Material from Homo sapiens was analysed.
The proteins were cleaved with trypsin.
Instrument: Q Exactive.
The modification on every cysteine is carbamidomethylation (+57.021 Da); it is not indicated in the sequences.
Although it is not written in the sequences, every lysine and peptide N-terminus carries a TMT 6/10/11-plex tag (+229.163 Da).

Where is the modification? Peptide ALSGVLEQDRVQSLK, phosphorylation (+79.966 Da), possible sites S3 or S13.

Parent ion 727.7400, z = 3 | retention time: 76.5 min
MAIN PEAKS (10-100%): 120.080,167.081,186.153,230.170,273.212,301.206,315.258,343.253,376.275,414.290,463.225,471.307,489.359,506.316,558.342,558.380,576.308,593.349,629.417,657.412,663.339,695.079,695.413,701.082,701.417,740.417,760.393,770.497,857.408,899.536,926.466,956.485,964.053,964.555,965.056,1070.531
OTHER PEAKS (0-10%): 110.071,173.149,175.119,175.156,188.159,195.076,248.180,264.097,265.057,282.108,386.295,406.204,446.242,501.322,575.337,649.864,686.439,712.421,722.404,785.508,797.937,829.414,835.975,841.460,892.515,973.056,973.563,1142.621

The site is S13, and the peptide is written ALSGVLEQDRVQS[Phospho]LK. Ion evidence (b4 at 558.342, b5 at 657.412 and b6 at 770.497) fits S13, not S3.

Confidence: 99%
Labelled peaks:
m/z 376.28: y1
m/z 489.36: y2
m/z 301.21: b1
m/z 414.29: b2
m/z 501.32: b3
m/z 558.34: b4
m/z 657.41: b5
m/z 770.50: b6
m/z 899.54: b7
m/z 1142.62: b9
m/z 649.86: b10 2+
m/z 558.38: y3-H3PO4
m/z 686.44: y4-H3PO4
m/z 785.51: y5-H3PO4
m/z 471.31: y6-H3PO4 2+
m/z 797.94: b13-H3PO4 2+
m/z 273.21: a1
m/z 386.30: a2
m/z 629.42: a5
m/z 695.08: parent-H3PO4 3+
m/z 230.17: intact tag
m/z 695.41: parent-H3PO4 3+ iso1